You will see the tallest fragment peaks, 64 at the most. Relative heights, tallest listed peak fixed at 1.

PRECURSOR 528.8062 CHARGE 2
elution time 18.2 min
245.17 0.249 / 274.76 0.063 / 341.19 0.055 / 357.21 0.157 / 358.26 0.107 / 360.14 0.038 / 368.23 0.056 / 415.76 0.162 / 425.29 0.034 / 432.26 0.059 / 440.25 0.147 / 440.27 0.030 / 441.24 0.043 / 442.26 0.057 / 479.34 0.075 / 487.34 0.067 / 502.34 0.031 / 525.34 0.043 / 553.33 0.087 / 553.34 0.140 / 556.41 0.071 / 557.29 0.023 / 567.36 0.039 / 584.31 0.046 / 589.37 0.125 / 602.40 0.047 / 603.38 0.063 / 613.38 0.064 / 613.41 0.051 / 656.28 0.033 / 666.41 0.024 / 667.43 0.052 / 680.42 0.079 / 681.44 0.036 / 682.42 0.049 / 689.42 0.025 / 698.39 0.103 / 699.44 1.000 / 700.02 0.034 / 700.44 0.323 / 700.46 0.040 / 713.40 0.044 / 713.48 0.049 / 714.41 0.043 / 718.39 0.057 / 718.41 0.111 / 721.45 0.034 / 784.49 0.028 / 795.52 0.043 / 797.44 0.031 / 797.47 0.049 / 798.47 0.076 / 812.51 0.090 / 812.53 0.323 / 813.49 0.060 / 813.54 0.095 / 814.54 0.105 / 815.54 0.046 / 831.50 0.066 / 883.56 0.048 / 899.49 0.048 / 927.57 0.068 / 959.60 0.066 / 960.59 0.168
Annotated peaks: y5 (602.40) | y6 +P (699.44) | y7 +L (812.53) | y8 +F (959.60) | b2 +PF (245.17) | b3 +L (358.26) | b5 +PE (584.31) | b6 +N (698.39) | b7 +V (797.47) | y6-NH3 (682.42) | y7-NH3 (795.52) | b6-H2O (680.42) | y7 iso1 (813.49)
Proposed sequence: PFLPENVIK (very high, 99%)
Modified residues: none; Theoretical neutral mass: 1055.6015 Da; Share of listed intensity explained: 38%; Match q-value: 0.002; Protein match: Chromatin structure-remodeling complex protein RSC8 (RSC8, P43609); Location: 199-207; Protein's organism: Saccharomyces cerevisiae; Observed mass: 1055.598 Da; Residues whose order the peaks leave open: I8-K9

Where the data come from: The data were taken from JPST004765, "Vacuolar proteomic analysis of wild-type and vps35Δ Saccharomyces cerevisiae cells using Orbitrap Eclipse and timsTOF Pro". The sample derives from Saccharomyces cerevisiae. Sample conditions: strain: BY4741; material: isolated vacuoles; genotype: wild type; time: stationary phase. Proteins were cut into peptides with trypsin. Fragment m/z values are accurate only to about 0.5.